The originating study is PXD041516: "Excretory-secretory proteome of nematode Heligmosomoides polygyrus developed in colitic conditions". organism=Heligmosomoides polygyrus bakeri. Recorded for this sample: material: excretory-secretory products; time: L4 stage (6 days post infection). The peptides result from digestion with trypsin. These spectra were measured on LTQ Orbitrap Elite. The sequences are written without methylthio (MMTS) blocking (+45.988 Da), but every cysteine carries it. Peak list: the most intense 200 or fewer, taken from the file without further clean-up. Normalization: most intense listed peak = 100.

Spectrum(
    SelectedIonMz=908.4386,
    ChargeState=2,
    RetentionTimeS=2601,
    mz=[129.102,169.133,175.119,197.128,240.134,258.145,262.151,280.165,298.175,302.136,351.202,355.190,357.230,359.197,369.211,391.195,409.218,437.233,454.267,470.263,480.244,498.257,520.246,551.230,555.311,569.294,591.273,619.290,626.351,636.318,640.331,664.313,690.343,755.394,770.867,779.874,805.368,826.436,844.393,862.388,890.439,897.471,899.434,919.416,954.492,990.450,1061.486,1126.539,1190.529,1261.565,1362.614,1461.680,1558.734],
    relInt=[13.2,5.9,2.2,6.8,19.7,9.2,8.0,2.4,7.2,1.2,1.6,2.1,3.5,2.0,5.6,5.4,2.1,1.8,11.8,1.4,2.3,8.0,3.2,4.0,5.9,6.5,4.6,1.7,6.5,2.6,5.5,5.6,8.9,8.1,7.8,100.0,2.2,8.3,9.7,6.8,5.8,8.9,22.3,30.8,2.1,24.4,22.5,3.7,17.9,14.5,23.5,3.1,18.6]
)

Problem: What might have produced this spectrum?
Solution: {"KEPVTAEAAGGDVAEESR": 0.99}

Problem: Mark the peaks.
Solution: y16++ 779.874; y9 919.416; y10 990.450; y14 1362.614; y11 1061.486; p-H2O++ 899.434; b2-H2O 240.134; y16 1558.734; y12 1190.529; y13 1261.565; b4 454.267; y17++ 844.393; b2 258.145; y6 690.343; b9 897.471; b8 826.436; b7 755.394; PVTAE internal 498.257; y2 262.151; y16-H2O++ 770.867; PVT internal 298.175; PV internal 197.128; y8 862.388; PVTAEA internal 569.294; b6 626.351; PV-CO internal 169.133; b5 555.311; PVTA internal 369.211; y3 391.195; y5 591.273; b12 1126.539; y15 1461.680; PVT-H2O internal 280.165; y7 805.368; y1 175.119; b10 954.492; TAE internal 302.136

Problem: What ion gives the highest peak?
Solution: The ion y16++ gives the peak at m/z 779.874; it corresponds to the last 16 residues (PVTAEAAGGDVAEESR), charge 2+.

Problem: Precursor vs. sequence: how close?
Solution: The calculated m/z comes out at 908.4396, for an error of -1.1 ppm.